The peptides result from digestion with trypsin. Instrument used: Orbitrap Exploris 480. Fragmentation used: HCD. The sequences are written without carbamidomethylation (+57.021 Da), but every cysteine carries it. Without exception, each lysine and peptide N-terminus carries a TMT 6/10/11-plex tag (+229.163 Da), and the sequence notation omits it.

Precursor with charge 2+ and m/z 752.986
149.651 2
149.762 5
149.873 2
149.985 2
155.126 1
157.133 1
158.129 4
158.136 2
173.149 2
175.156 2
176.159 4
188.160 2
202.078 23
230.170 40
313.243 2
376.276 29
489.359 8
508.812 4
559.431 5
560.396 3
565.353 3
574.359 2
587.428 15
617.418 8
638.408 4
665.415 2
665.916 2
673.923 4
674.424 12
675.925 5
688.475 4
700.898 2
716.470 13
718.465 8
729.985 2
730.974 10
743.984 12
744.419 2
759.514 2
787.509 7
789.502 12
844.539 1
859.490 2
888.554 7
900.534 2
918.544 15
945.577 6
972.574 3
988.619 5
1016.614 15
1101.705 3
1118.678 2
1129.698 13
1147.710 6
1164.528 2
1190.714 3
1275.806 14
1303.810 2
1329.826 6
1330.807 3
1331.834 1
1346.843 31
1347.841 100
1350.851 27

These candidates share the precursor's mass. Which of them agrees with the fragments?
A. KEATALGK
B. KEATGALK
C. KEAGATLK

B: KEATGALK. Matched ions (b and y): 11 for A, 16 for B and 13 for C.

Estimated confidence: confident
Peak assignments: whole tag = 230.170; y1 = 376.276; y2 = 489.359; b6(2+) = 508.812; a1 = 559.431; y3 = 560.396; b7(2+) = 565.353; b1 = 587.428; y4 = 617.418; a2 = 688.475; b2 = 716.470; y5 = 718.465; p-18(2+) = 743.984; a3 = 759.514; b3 = 787.509; y6 = 789.502; b4 = 888.554; y7-18 = 900.534; y7 = 918.544; b5 = 945.577; a6 = 988.619; b6 = 1016.614; a7 = 1101.705; b7 = 1129.698